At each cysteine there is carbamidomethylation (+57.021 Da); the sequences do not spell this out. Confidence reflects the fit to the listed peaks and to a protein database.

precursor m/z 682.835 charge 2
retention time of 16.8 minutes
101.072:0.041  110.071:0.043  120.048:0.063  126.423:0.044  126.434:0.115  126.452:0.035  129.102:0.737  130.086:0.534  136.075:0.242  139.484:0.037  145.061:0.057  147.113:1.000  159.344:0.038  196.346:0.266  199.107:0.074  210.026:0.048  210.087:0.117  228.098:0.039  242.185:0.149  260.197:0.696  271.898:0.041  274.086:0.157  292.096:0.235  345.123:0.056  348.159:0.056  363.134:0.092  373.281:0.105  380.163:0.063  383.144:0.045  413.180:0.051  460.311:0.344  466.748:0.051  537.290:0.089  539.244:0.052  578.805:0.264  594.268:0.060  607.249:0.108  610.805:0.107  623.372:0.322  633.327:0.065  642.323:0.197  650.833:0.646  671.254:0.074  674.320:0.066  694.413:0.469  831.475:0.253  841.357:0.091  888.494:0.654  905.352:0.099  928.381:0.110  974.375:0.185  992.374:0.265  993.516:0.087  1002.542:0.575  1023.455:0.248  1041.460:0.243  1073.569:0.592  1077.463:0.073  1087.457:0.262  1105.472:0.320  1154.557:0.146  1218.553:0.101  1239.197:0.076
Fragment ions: 147.113 y1, 260.197 y2, 373.281 y3, 460.311 y4, 623.372 y5, 694.413 y6, 831.475 y7, 888.494 y8, 1002.542 y9, 1073.569 y10, 537.290 y10++, 610.805 y11++, 145.061 b2, 292.096 b3, 363.134 b4, 671.254 b7, 905.352 b9, 992.374 b10, 1105.472 b11, 1218.553 b12, 129.102 y1-H2O, 130.086 y1-NH3, 242.185 y2-H2O, 578.805 y11-CH4SO++, 228.098 b3-CH4SO, 274.086 b3-H2O, 345.123 b4-H2O, 413.180 b5-CH4SO, 841.357 b9-CH4SO, 974.375 b10-H2O, 1087.457 b11-H2O, 1154.557 b12-CH4SO, 650.833 parent-CH4SO++, 674.320 parent-NH3++, 110.071 imm(H), 136.075 imm(Y)
First choice: GSM(ox)ANGHAYSILK 99%
Modifications: oxidation on M3 | Elemental formula: C58H93N17O19S | Backbone bonds with an ion: 11 of 12 | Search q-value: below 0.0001 | Protein match: Calpain catalytic domain-containing protein (SMACR_04079, A0A8S8ZMG9) | Measured neutral mass: 1363.655 Da | Residues the ladder does not order: G1-S2

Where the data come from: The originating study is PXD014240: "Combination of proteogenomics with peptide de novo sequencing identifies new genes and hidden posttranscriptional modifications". The sample is from Sordaria macrospora. Conditions of this sample: strain: R19027 (wild type); genotype: wild type; genome: PRJNA391581; material: mycelium; time: 7 days; medium: BMM liquid medium; method: trypsin digestion, pH 8. Proteolysis: trypsin.